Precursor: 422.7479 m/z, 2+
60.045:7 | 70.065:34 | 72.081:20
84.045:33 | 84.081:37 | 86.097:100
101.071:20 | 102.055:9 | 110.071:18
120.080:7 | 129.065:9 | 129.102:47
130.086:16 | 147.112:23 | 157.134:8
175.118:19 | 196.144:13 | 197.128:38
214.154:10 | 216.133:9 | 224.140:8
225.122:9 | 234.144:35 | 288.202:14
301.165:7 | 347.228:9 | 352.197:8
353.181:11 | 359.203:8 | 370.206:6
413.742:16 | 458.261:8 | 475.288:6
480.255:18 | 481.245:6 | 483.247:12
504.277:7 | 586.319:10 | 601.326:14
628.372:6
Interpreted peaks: 147.11 [y_1+], 234.14 [y_2+], 347.23 [y_3+], 475.29 [y_4+], 370.21 [b_3+], 129.10 [y_1-H2O+], 130.09 [y_1-NH3+], 216.13 [y_2-H2O+], 458.26 [y_4-NH3+], 586.32 [y_5-NH3+], 224.14 [b_2-H2O+], 225.12 [b_2-NH3+], 352.20 [b_3-H2O+], 353.18 [b_3-NH3+], 480.26 [b_4-H2O+], 481.25 [b_4-NH3+], 101.07 [a_1+], 214.15 [a_2+], 413.74 [parent-H2O++], 60.05 [immonium S], 84.05 [immonium Q-NH3], 84.08 [immonium K-NH3], 86.10 [immonium L/I]
Putative peptide: QLQQISK
Est. probability: 99%
Could also be: none
Chemical formula: C36H65N11O12 | Theoretical neutral mass: 843.4814 Da | Mass error: -0.2 ppm

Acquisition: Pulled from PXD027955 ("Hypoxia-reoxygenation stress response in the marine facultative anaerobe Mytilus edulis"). Sample from Mytilus edulis. Conditions of this sample: material: digestive gland mitochondria; extract: phosphoprotein enrichment; treatment: normoxic control. The proteins were cleaved with trypsin. Recorded on Q Exactive.